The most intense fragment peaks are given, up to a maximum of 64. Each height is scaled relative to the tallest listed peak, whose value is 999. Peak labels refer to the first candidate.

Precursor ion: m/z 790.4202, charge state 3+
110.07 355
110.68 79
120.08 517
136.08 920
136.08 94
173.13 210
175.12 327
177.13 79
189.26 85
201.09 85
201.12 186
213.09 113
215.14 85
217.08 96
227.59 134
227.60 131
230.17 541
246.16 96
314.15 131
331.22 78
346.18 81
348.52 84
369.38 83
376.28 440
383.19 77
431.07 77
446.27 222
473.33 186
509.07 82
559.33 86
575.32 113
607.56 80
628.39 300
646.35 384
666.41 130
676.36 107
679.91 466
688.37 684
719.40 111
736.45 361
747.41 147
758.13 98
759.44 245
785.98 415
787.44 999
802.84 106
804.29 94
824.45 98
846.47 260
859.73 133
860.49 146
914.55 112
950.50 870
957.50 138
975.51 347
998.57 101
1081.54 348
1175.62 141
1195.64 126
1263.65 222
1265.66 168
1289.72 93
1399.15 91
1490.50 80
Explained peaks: y(1) 175.12, y(2) 246.16, y(4) 446.27, y(5) 575.32, y(6) 646.35, y(7) 759.44, y(8) 846.47, y(9) 975.51, y(11) 1175.62, b(1) 331.22, b(3) 559.33, b(4) 688.37, b(5) 787.44, b(6) 950.50, b(7) 1081.54, y(9)-H2O 957.50, b(9)-H2O 1263.65, int LS-CO 173.13, int AE 201.09, int LS 201.12, int ES 217.08, imm Y 136.08, intact tag 230.17
Proposed peptide: (tmt)-TVEEVYMLSIESLAEVTAR
Chance of being right: 99%
Molecular formula: C101[13C]4H174N23[15N]O35S
Theoretical neutral mass: 2368.2399 Da
Explained intensity: 54%
Bonds covered: 15 of 18
Observed mass: 2368.239 Da

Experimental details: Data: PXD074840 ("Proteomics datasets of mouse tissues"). The sample was sourced from Mus musculus. Recorded for this sample: strain: C57BL/6N; sex: male and female mixed in TMT set. Proteolysis was carried out with trypsin. MS/MS on Orbitrap Exploris 240, fragmentation by HCD.